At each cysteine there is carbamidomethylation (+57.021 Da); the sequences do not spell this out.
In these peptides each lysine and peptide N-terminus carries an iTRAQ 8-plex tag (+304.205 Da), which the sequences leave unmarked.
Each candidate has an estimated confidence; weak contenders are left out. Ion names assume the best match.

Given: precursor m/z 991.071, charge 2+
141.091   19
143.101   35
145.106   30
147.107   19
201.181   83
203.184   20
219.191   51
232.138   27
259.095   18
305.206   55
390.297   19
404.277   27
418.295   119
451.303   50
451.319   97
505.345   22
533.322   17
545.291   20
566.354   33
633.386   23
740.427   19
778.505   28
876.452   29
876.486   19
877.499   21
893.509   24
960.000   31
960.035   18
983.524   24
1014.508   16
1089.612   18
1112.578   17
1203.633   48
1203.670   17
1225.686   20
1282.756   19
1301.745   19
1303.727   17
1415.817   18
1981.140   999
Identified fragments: y1 = 451.32, y2 = 566.35, y4 = 778.51, y5 = 893.51, b1 = 418.30, b3 = 633.39, b5 = 876.49, b8 = 1203.67, b10 = 1415.82, a1 = 390.30
ID: ISQQDIVDVLDK
Confidence: 99%
Molecular formula: C73[13C]14H149N21[15N]2O28; Explained intensity: 18%; Cleavages seen: 7 of 11; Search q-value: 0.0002

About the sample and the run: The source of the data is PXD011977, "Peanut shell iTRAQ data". Taxon: Arachis hypogaea. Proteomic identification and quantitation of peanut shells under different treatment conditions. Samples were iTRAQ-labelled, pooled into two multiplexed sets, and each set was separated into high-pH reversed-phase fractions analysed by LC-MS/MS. Sample details: run type: fraction series; material: shell; extract: high-pH reversed-phase peptide fraction; itraq channels: mixed treatment conditions. Digestion: trypsin. The experiment used TripleTOF 5600 as its mass spectrometer.